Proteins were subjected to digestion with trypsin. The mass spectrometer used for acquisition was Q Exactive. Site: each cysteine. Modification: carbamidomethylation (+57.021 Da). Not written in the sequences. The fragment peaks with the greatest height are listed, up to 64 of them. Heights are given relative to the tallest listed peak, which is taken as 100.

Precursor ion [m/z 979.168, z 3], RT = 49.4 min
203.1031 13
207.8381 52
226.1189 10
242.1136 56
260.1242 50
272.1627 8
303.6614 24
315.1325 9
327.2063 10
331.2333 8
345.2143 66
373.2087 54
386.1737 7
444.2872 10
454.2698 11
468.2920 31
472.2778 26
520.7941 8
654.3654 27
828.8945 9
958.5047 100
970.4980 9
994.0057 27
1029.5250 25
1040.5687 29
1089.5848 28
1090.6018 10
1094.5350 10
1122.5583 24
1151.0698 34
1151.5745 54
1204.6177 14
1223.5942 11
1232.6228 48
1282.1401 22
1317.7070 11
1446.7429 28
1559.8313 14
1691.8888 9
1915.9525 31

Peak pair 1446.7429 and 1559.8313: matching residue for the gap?
A difference of 113.0884 is observed; it matches leucine or isoleucine (L/I), residue mass 113.0841.

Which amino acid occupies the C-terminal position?
That is lysine (K).

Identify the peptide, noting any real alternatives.
TTGIVYGGEAAPQMIELDHNALWHALK, very high

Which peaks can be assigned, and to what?
y3 = 331.23 | y4 = 468.29 | y5 = 654.37 | y9 = 1089.58 | y10 = 1204.62 | y11 = 1317.71 | y12 = 1446.74 | y13 = 1559.83 | y16 = 1915.95 | y16++ = 958.50 | y17++ = 994.01 | y18++ = 1029.53 | y20++ = 1122.56 | y21++ = 1151.07 | y22++ = 1232.62 | y23++ = 1282.14 | b2 = 203.10 | b3 = 260.12 | b4 = 373.21 | b5 = 472.28 | y22-H2O++ = 1223.59 | b3-H2O = 242.11 | b5-H2O = 454.27 | a4 = 345.21 | internal PQ = 226.12 | y21++ isotope = 1151.57

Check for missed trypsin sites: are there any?
No missed cleavages.

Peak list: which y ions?
y3, y4, y5, y9, y10, y11, y12, y13, y16, y17, y18, y20, y21, y22 and y23.

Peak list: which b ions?
b2, b3, b4 and b5.

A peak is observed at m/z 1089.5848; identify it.
At m/z 1089.5848 the ion is y9, which denotes the last 9 residues (HNALWHALK), charge 1+.